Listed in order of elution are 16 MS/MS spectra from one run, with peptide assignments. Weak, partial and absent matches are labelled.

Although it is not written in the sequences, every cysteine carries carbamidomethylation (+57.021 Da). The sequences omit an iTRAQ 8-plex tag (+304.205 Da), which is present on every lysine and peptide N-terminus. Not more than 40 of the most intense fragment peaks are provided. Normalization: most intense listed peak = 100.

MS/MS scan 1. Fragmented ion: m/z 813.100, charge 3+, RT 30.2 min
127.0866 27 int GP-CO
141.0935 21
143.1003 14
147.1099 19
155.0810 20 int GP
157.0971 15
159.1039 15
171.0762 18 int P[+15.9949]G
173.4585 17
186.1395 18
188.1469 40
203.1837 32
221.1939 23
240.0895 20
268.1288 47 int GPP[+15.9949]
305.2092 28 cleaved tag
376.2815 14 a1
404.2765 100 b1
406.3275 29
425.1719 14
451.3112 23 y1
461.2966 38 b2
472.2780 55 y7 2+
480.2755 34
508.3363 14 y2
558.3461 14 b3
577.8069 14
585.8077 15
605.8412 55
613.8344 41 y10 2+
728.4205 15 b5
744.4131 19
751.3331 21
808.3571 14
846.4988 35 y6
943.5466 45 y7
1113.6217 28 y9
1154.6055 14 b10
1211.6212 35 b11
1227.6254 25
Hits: {"VGPP[+15.9949]GPSGNAGP[+15.9949]P[+15.9949]GPP[+15.9949]GPAGK": "likely"}

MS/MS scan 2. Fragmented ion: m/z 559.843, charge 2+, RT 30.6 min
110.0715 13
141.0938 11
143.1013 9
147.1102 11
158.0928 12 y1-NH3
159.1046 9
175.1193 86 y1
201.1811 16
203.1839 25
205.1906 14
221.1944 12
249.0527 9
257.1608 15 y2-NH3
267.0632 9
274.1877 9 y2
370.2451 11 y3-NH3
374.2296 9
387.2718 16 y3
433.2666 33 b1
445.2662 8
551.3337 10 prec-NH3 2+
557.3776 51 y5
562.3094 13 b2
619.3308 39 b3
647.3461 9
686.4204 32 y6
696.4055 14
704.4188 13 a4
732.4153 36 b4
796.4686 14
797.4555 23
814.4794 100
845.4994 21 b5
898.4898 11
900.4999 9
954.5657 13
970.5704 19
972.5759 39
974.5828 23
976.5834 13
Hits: {"QEGILVR": "confident"}

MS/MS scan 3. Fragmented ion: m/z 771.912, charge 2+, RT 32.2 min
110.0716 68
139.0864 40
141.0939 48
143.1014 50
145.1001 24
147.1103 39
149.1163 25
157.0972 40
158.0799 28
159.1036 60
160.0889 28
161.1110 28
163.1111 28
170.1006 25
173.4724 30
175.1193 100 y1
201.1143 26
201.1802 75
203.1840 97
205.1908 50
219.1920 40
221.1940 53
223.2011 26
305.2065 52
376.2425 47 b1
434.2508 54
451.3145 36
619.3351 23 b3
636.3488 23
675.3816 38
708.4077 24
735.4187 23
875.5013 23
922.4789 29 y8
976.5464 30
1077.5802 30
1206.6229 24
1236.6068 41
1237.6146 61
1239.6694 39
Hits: {"AQDVASNVNYR selected as M+2": "unlikely"}

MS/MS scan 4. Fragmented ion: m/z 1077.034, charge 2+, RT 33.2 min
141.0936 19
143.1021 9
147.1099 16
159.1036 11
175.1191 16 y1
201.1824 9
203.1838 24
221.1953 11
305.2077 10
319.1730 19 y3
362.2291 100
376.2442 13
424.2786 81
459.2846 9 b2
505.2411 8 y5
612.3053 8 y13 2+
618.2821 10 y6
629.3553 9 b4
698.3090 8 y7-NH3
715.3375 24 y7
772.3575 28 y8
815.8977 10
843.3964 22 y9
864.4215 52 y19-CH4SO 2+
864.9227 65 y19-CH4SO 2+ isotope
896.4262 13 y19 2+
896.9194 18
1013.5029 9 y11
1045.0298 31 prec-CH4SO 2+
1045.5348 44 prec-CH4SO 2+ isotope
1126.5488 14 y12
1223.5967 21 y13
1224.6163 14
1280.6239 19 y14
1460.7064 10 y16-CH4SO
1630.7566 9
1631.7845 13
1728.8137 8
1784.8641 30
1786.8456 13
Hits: {"GPP[+15.9949]GPM[+15.9949]GPP[+15.9949]GLAGPP[+15.9949]GESGR": "possible", "GPP[+15.9949]GP[+15.9949]MGPP[+15.9949]GLAGPP[+15.9949]GESGR": "unlikely"}

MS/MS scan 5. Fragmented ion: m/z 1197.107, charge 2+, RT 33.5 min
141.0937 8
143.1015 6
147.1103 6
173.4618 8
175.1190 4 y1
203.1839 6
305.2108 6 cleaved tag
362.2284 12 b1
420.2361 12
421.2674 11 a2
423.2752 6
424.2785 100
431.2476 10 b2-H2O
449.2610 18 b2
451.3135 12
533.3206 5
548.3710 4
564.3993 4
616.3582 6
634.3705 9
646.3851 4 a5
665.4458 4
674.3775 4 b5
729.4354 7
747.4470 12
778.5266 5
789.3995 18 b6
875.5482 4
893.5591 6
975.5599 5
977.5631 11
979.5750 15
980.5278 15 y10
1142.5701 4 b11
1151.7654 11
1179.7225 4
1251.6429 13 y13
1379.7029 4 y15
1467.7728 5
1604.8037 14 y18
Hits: {"GSPGADGPAGAP[+15.9949]GTPGPQGIAGQR": "unlikely"}

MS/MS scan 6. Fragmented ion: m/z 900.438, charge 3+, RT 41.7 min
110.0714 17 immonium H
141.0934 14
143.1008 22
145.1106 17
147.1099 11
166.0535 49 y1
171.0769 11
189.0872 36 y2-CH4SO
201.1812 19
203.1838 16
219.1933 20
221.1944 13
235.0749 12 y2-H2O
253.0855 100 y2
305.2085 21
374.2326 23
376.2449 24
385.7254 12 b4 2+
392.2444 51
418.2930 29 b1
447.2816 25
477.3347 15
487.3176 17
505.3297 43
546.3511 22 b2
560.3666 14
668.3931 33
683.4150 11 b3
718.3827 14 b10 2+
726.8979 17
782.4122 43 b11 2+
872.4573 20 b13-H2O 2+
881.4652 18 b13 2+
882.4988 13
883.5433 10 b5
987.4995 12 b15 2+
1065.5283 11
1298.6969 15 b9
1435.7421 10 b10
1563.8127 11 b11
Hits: {"IQHSITAQDHQPTPDSCIISM[+15.9949]": "confident"}

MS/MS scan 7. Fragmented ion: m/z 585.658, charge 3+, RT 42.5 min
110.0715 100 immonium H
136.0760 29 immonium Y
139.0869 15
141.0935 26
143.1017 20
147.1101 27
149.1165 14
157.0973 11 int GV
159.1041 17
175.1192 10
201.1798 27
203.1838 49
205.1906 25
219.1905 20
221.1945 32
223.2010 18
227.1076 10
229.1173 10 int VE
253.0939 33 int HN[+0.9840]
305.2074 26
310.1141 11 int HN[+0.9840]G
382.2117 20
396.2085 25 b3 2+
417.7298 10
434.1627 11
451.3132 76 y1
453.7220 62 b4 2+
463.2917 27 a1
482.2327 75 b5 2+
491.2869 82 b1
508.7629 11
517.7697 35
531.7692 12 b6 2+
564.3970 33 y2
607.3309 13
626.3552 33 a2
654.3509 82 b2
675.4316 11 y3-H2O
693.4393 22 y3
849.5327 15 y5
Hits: {"WYHN[+0.9840]GVELK": "confident"}

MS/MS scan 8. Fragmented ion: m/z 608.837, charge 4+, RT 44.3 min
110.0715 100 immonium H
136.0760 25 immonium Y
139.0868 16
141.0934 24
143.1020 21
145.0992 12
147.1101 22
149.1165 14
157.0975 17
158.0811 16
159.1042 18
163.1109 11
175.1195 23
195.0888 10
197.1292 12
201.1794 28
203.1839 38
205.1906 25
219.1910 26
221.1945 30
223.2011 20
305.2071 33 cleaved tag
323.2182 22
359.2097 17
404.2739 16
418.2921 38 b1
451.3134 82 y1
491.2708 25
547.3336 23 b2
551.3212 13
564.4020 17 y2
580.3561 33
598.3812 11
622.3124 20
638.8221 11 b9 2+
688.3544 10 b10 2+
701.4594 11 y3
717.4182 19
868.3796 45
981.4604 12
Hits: {"IEYGGLGH[+15.9949]EVQVEHIK": "unlikely"}

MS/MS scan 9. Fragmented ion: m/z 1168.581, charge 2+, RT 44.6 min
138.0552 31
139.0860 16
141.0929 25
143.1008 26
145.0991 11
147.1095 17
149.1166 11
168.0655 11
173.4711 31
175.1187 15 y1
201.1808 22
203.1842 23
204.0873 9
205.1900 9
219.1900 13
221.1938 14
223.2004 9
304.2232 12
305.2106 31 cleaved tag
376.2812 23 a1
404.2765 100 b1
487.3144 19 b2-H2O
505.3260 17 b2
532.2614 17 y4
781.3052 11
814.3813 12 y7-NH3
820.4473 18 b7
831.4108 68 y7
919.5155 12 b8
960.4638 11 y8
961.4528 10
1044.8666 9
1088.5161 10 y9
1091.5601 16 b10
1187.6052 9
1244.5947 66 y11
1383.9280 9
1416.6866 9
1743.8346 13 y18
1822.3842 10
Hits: {"VTSGGGGVGDGVQEPTTGNWR selected as M+1": "confident"}

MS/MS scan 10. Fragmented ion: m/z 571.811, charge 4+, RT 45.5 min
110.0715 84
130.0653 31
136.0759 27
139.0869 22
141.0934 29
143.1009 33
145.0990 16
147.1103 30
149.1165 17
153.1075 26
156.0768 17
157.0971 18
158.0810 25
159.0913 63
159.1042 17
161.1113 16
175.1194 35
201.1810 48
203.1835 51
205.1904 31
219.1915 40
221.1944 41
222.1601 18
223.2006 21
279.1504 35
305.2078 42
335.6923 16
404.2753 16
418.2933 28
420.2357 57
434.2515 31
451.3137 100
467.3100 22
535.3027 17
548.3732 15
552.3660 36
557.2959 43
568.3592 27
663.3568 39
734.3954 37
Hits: no reliable match

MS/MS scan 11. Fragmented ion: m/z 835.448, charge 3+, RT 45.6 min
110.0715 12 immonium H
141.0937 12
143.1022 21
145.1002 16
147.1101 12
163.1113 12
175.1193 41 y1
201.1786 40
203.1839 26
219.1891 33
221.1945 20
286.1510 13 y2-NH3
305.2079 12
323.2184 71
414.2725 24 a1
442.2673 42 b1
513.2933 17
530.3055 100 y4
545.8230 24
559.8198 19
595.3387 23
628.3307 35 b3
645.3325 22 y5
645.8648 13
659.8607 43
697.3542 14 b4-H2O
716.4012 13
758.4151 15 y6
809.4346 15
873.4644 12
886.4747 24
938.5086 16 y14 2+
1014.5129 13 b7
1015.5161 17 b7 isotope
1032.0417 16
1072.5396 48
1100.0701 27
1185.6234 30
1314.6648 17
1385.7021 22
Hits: {"HADSVAELGEKIDNLQR selected as M+1": "possible"}

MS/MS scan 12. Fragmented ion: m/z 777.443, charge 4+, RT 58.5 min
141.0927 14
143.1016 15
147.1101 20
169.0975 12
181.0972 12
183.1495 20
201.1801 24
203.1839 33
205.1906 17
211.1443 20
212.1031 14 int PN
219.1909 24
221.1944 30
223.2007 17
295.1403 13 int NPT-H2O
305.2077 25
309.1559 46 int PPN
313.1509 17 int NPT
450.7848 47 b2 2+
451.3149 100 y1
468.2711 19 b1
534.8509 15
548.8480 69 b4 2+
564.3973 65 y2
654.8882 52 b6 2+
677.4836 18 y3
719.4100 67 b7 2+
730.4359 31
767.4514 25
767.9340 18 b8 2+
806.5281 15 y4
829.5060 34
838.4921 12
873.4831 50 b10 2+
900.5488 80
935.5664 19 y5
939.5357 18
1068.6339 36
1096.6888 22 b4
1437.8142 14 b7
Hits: {"YKPVPDEPPNPTNIEEILK selected as M+1": "probable", "YKPVPDEPPNPTN[+0.9840]IEEILK": "unlikely"}

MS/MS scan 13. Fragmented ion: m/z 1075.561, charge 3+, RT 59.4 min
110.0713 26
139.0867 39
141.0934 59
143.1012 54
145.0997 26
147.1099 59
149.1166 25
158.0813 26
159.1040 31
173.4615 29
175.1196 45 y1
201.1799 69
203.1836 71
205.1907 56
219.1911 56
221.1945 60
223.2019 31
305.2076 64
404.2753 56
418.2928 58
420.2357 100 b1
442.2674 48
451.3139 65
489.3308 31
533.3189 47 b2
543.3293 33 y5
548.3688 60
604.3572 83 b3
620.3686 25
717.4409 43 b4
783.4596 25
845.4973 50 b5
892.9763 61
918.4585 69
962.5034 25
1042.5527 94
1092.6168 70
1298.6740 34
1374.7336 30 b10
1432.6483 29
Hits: {"DLAIQLGMLDPAEKDEQGM[+15.9949]PVTAR selected as M+2": "unlikely", "DLAIQLGMLDPAEKDEQ[+0.9840]GM[+15.9949]PVTAR selected as M+1": "unlikely", "DLAIQLGM[+15.9949]LDPAEKDEQGMPVTAR selected as M+2": "unlikely", "DLAIQLGMLDP[+15.9949]AEKDEQGMPVTAR selected as M+2": "unlikely"}

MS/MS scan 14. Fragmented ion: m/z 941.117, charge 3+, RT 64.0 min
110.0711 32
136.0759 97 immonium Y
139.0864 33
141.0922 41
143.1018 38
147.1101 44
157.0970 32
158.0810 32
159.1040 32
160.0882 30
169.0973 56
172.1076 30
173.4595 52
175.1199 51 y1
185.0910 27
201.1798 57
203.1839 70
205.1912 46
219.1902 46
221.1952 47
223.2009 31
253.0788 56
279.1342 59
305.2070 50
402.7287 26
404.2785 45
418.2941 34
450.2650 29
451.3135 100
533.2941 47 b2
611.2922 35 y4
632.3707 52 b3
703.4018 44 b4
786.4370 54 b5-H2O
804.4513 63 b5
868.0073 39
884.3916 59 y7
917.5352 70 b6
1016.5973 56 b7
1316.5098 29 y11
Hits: {"NNVATLVFNQVDSN[+0.9840]DSGEYICR selected as M+1": "likely", "NNVATLVFN[+0.9840]QVDSNDSGEYICR selected as M+1": "unlikely"}

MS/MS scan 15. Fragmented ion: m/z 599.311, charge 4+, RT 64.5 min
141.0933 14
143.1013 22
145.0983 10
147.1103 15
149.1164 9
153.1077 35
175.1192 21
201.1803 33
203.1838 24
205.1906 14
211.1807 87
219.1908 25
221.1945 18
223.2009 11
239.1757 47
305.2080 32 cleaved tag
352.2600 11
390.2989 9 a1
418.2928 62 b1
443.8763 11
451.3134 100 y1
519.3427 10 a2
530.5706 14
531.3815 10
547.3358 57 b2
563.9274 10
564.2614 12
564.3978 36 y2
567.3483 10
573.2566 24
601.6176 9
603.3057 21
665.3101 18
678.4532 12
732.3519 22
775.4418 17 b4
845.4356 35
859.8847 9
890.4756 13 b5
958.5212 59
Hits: {"LELDDVTSNMEQIIK plus a calcium ion in place of two protons (+37.947 Da), site not determined": "possible"}

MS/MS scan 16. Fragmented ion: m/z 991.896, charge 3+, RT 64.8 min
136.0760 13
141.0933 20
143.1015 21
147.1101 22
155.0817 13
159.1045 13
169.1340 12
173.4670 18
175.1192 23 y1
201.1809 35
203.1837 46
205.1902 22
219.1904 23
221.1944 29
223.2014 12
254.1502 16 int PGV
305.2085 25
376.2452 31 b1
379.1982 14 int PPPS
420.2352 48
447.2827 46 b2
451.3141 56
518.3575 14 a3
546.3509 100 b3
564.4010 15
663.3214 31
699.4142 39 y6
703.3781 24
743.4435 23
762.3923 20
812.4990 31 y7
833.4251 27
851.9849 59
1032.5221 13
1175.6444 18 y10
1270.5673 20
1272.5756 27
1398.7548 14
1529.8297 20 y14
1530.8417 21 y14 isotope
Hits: {"AAVPPPSPGVAPVPTGVFTDIPISNIR": "probable"}

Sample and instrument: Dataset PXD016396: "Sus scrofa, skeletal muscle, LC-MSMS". The sample derives from Sus scrofa domesticus. Muscle lysed in SDS/urea buffer with PMSF, reduced with TCEP, alkylated with iodoacetamide, trypsin digested, iTRAQ 8-plex labelled, pooled and fractionated; nano-LC-MS/MS on an Orbitrap instrument. Conditions of this sample: run type: fraction series; strain: Duroc x Landrace x Large White crossbred; material: longissimus dorsi skeletal muscle; multiplexed diets: control (1.31% lysine), lysine deficiency (0.83% lysine), lysine rescue, pooled reference; fraction: 12. Protein cleavage by trypsin. The mass spectrometer used was Orbitrap Fusion, with HCD as the fragmentation method.